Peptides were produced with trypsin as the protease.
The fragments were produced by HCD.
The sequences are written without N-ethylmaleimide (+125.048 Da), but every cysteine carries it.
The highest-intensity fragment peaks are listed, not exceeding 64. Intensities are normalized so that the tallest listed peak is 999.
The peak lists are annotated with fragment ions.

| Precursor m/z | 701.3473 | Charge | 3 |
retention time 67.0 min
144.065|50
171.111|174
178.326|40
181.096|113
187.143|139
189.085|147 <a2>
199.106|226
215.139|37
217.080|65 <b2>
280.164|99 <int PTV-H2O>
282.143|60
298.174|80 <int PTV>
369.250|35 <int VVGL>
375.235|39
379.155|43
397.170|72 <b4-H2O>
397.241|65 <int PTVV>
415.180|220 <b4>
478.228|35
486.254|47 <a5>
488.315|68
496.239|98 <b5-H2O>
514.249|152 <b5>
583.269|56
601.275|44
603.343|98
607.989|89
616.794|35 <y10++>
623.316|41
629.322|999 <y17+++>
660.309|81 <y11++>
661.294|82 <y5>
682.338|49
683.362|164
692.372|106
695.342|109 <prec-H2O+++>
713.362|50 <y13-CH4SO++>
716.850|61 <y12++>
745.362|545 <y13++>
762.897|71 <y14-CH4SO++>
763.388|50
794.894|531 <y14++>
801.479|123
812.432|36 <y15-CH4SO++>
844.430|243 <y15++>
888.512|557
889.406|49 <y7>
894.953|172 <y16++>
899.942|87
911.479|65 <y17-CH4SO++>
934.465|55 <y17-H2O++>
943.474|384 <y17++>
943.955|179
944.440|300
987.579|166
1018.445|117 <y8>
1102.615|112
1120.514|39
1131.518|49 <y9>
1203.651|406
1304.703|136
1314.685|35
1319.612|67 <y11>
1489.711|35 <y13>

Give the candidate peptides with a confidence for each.
- DTPTVVGLSTLEEVHETM(+15.99)K (almost certain, 99%)